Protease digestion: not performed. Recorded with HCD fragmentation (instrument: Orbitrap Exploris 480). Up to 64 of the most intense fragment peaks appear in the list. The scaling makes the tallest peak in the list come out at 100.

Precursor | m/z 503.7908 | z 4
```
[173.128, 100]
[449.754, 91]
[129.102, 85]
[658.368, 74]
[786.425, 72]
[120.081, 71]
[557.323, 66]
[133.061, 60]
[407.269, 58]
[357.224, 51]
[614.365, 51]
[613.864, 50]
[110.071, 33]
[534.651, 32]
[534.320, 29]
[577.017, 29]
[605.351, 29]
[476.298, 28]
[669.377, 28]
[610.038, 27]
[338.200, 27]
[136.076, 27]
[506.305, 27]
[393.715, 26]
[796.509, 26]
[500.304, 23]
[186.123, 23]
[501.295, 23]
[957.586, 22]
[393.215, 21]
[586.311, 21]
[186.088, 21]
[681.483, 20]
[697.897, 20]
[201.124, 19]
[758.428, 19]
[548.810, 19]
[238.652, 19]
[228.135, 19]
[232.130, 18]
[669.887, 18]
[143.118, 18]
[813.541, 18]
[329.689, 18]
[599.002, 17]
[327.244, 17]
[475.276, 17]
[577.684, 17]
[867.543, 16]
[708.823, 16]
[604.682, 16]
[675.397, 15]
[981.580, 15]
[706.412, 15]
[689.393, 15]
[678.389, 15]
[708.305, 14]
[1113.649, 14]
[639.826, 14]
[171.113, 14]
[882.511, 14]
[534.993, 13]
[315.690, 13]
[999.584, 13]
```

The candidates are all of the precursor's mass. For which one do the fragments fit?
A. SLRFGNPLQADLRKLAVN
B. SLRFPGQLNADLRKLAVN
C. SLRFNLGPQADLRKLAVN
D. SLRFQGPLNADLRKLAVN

B. How many b and y ions match? 9 for A, 17 for B, 10 for C and 14 for D.

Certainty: 0.99
Labelled peaks: 120.081 [imm. F], 133.061 [y1], 143.118 [AV-CO internal], 171.113 [AV internal], 173.128 [a2], 186.088 [GQ internal], 201.124 [b2], 228.135 [LN internal], 232.130 [y2], 329.689 [b6^2], 357.224 [b3], 393.715 [b7^2], 407.269 [y7^2], 500.304 [y9^2], 548.810 [y10-NH3^2], 557.323 [y10^2], 604.682 [y16^3], 605.351 [y11-NH3^2], 613.864 [y11^2], 614.365 [y11^2 iso1], 658.368 [b6], 669.377 [y12-NH3^2], 697.897 [y13-NH3^2], 706.412 [y13^2], 758.428 [a7], 786.425 [b7], 796.509 [y7-NH3], 813.541 [y7], 882.511 [b16-NH3^2], 981.580 [y9-H2O], 999.584 [y9], 1113.649 [y10]